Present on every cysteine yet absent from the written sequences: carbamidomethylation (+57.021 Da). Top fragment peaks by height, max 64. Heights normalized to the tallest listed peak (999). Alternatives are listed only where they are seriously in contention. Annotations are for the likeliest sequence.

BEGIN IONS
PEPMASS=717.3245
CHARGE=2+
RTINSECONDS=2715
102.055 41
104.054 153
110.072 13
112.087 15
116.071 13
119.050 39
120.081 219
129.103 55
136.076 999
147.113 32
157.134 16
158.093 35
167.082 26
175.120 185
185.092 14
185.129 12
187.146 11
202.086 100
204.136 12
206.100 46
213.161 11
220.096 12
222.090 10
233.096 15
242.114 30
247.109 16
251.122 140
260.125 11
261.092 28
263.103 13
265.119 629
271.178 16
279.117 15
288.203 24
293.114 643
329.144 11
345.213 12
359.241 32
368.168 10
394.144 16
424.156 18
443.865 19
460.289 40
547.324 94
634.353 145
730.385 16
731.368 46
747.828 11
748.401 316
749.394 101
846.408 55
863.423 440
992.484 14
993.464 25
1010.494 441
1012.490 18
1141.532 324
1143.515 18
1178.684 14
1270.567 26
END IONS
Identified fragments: 175.120 y1+ +R, 288.203 y2+ +I, 359.241 y3+ +A, 460.289 y4+ +T, 547.324 y5+ +S, 634.353 y6+ +S, 748.401 y7+ +N, 863.423 y8+ +D, 1010.494 y9+ +F, 1141.532 y10+ +M, 1270.567 y11+ +E, 293.114 b2+ +YE, 424.156 b3+ +M, 158.093 y1-NH3+, 271.178 y2-NH3+, 730.385 y7-H2O+, 731.368 y7-NH3+, 846.408 y8-NH3+, 992.484 y9-H2O+, 993.464 y9-NH3+, 265.119 a2+, 157.134 int. AI-CO, 185.129 int. AI, 233.096 int. EM-CO, 242.114 int. STA-H2O, 251.122 int. MF-CO, 260.125 int. STA, 261.092 int. EM, 263.103 int. FD, 279.117 int. MF, 394.144 int. MFD, 102.055 imm. E, 104.054 imm. M, 112.087 imm. R-NH3, 120.081 imm. F, 136.076 imm. Y
Sequence: YEMFDNSSTAIR
Confidence: 99%
Mods: none
Molecular formula: C61H92N16O22S
Theoretical neutral mass: 1432.6293 Da
Error: +3.6 ppm
Matched intensity: 89%
Backbone bonds with an ion: 11 of 11

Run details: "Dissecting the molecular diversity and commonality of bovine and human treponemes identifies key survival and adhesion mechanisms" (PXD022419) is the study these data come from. Digestion was done with trypsin. The instrument in this experiment was Q Exactive.